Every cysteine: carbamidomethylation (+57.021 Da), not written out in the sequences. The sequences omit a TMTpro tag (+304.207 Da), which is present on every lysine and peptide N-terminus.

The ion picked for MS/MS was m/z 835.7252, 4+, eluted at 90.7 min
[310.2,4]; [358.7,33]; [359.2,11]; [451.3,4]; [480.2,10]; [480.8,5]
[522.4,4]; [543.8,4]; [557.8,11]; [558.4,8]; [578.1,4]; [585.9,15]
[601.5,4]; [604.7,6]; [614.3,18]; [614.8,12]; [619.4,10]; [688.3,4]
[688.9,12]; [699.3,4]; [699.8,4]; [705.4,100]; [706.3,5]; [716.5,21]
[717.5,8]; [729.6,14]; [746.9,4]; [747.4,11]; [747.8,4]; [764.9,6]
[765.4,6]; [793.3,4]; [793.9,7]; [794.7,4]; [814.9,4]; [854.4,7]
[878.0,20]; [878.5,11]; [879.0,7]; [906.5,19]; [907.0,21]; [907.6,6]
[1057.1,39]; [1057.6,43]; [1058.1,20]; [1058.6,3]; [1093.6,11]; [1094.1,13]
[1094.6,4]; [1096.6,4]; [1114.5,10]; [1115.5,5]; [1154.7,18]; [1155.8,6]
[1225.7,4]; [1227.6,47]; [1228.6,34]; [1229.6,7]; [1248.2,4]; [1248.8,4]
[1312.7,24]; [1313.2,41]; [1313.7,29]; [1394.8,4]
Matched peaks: 451.3 is y1 +K; 522.4 is y2 +A; 619.4 is y3 +P; 716.5 is y4 +P; 358.7 is y4^2; 1057.6 is y7 +IVE; 1154.7 is y8 +P; 578.1 is y8^2; 878.5 is y11^2 +PAK; 585.9 is y11^3; 907.0 is y12^2 +G; 1057.1 is y15^2 +PGF; 705.4 is y15^3; 854.4 is b5; 1114.5 is b7 +PY; 557.8 is b7^2; 1227.6 is b8 +L; 614.3 is b8^2; 764.9 is b11^2 +PGF; 793.3 is b12^2 +G; 1094.1 is b15^2 +PAK; 1248.2 is b18^2 +PIV; 1313.2 is b19^2 +E; 1096.6 is b7-H2O; 717.5 is y4 13C; 1115.5 is b7 13C; 1155.8 is y8 13C; 1228.6 is b8 13C
Interpretation: VDYDGPYLPGFGPAKPIVEPPAK [confident, 99%]
Chemical formula: C140[13C]21H246N28[15N]6O41; Mass error: -0.6 ppm; Intensity explained: 64%; Cleavages seen: 12 of 22; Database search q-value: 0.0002; Protein match: 4-hydroxyphenylpyruvate dioxygenase (KY5_3070c, A0A291Q949); Protein positions: 160-182; Species: Streptomyces formicae; Stretches of unproven order: V1-G5, P6-Y7, P9-F11, P13-K15, I17-V18

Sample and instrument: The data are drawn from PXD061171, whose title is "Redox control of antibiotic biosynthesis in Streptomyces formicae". The sample derives from Streptomyces formicae. Sample conditions: material: whole-cell biomass; medium: SFM agar; time: 5 days growth. The peptides come from proteins digested with trypsin. Precursors were fragmented using CID; instrument: Orbitrap Eclipse. Fragment tolerance: 0.5 m/z.